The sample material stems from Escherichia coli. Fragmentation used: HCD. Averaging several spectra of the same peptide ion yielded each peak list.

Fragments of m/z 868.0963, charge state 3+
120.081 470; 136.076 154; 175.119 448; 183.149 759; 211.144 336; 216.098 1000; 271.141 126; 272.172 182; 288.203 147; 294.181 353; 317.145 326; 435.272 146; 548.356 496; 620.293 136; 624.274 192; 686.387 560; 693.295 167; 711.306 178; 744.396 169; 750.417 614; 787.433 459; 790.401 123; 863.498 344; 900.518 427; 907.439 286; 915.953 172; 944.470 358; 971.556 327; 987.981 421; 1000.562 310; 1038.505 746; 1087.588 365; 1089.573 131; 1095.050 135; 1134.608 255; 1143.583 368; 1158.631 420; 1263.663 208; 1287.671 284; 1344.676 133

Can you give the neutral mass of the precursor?
Using (m/z − 1.00728) × 3, the mass is 2601.267 Da.

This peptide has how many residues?
25 residues long.

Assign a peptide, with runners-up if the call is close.
TNTPITSGGGNDSLEASHISDLFLR
Assignment confidence: confident, 99%

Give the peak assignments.
216.098: b2
183.149: int PI-CO
1038.505: y20^2+
750.417: y6
548.356: y4
120.081: imm(F)
175.119: y1
987.981: y19^2+
1158.631: y10
1143.583: y22^2+
1087.588: y9
944.470: y18^2+
863.498: y7
211.144: int PI
317.145: b3
1000.562: y8
907.439: y17-NH3^2+
1287.671: y11
915.953: y17^2+
744.396: y13^2+
288.203: y2
435.272: y3
1095.050: y21^2+

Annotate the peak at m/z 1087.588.
The annotation at m/z 1087.588 is y9, which stands for the last 9 residues (SHISDLFLR), charge 1+.

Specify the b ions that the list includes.
b2 and b3.

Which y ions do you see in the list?
y1, y2, y3, y4, y6, y7, y8, y9, y10, y11, y13, y17, y18, y19, y20, y21 and y22.